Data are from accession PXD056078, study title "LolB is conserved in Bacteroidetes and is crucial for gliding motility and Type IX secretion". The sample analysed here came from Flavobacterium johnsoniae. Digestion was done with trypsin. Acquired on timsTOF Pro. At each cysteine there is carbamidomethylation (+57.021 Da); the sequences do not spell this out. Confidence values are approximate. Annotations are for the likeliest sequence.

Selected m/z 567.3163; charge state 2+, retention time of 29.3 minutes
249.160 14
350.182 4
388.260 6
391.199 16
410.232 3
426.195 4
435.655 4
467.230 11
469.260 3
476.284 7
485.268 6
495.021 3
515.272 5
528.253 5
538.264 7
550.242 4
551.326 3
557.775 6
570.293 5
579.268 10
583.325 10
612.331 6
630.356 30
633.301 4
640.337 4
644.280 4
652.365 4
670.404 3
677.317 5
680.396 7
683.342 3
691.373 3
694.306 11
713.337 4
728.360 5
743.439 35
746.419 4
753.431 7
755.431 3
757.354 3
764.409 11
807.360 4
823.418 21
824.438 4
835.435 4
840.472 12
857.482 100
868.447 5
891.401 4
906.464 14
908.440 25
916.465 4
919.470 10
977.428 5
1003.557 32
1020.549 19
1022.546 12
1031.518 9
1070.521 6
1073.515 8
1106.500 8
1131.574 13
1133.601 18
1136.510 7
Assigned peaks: {"249.160": "a2", "388.260": "y3", "391.199": "b3", "485.268": "y4-NH3", "630.356": "y5", "728.360": "b6-H2O", "743.439": "y6", "840.472": "y7-NH3", "857.482": "y7", "1020.549": "y8"}
Leading candidate: LYNLQNLQK (prob. 99%)
Modified residues: none
Monoisotopic mass: 1132.6241 Da
Precursor error: -5.3 ppm
Backbone bonds with an ion: 5 of 8
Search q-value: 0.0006
Precursor neutral mass: 1132.618 Da
Residues the ladder does not order: Q5-N6, L7-K9